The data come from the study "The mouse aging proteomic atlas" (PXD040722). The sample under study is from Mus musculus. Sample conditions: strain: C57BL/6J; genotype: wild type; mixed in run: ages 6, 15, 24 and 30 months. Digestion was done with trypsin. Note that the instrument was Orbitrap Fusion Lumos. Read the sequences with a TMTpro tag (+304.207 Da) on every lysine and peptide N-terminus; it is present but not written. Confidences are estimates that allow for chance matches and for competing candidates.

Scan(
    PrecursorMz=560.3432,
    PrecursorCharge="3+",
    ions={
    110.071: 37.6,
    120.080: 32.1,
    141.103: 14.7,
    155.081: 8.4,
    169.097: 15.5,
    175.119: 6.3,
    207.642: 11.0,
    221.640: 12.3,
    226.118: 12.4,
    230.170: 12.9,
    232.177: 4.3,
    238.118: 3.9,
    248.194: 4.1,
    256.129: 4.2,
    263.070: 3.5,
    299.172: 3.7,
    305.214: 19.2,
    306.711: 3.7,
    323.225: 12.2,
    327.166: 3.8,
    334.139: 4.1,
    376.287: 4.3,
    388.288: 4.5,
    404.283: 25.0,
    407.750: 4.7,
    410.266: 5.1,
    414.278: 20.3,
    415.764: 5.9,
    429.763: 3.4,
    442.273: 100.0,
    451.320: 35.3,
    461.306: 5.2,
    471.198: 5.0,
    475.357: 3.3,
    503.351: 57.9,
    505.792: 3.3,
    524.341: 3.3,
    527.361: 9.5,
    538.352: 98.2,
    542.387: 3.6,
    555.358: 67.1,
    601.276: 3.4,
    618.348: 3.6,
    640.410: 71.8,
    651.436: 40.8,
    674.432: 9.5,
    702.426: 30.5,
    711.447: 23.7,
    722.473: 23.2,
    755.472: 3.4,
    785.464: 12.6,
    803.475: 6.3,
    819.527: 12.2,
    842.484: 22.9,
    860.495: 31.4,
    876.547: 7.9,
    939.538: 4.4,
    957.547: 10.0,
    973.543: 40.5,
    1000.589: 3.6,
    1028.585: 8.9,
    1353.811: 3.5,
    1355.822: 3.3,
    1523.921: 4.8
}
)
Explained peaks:
ion	m/z
y1 +K	451.320
y2 +S	538.352
y3 +L	651.436
y4 +A	722.473
y5 +P	819.527
y5++	410.266
y6 +G	876.547
b1 +H	442.273
b1++	221.640
b2 +L	555.358
b3 +F	702.426
b4 +T	803.475
b5 +G	860.495
b6 +P	957.547
b7 +A	1028.585
b4-H2O	785.464
b5-H2O	842.484
b6-H2O	939.538
b7-H2O++	505.792
a1	414.278
a2	527.361
a3	674.432
a7	1000.589
int. PA-CO	141.103
int. GP	155.081
int. PA	169.097
int. GPA	226.118
int. TGP-H2O	238.118
int. TGP	256.129
int. TGPA	327.166
immonium H	110.071
immonium F	120.080
cleaved tag	305.214
Rank 1: HLFTGPALSK
Chance of being right: 0.99
Molecular formula: C66[13C]14H129N15[15N]4O19
Precursor mass error: +0.9 ppm
Species: Mus musculus
Neutral mass: 1678.008 Da
Order taken from the database: none